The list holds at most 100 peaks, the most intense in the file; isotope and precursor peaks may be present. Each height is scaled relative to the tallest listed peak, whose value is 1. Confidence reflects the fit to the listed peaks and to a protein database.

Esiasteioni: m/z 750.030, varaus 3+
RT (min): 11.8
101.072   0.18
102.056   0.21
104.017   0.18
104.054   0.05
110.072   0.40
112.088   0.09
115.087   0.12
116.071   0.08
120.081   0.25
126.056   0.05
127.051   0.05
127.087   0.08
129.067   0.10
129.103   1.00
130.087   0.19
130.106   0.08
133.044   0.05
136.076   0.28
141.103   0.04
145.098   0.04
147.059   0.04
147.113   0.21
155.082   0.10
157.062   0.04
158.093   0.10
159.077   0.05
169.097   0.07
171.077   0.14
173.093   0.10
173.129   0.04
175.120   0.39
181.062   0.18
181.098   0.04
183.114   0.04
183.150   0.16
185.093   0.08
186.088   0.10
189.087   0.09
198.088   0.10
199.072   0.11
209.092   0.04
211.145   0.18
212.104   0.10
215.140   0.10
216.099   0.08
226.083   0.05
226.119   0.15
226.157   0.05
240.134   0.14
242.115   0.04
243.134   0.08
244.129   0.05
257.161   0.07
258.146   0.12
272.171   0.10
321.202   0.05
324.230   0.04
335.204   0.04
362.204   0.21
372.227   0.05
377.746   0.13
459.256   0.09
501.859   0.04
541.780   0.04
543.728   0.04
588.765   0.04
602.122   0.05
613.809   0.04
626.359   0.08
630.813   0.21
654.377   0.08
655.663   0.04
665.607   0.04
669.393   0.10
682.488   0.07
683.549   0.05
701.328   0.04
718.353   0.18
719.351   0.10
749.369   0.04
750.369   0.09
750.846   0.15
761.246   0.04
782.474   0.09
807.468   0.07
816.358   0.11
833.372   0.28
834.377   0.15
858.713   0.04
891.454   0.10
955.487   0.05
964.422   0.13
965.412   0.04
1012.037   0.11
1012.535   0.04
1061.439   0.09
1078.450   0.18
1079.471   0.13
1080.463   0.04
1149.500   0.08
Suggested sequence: DKKSPLIESTANMDNNQSQK
Probability correct: 90%
PTMs: none
Monoisotopic mass: 2247.0801 Da
Explained intensity: 40%
Protein's organism: Homo sapiens
Fragment matches: 101.072: immonium Q, 102.056: immonium E, 104.054: immonium M, 129.103: y1-H2O, 130.087: y1-NH3, 130.106: y1-H2O+i, 147.113: y1, 173.093: y3-NH3^2, 226.119: b2-H2O, 244.129: b2, 257.161: y2-H2O, 258.146: y2-NH3, 324.230: int PLI, 335.204: b6^2, 362.204: y3, 372.227: b3, 459.256: b4, 541.780: b10-NH3^2, 669.393: b6, 701.328: y6-NH3, 718.353: y6, 719.351: y6+i, 782.474: b7, 816.358: y7-NH3, 833.372: y7, 834.377: y7+i, 964.422: y8, 1061.439: y9-NH3, 1078.450: y9, 1149.500: y10

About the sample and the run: The biological material was derived from Homo sapiens. Experimental condition: material: peripheral blood mononuclear cells; treatment: untreated control; extract: nuclear proteins; method: Q Exactive LC-MS/MS. Protein digestion was performed with trypsin. The fragmentation method was HCD.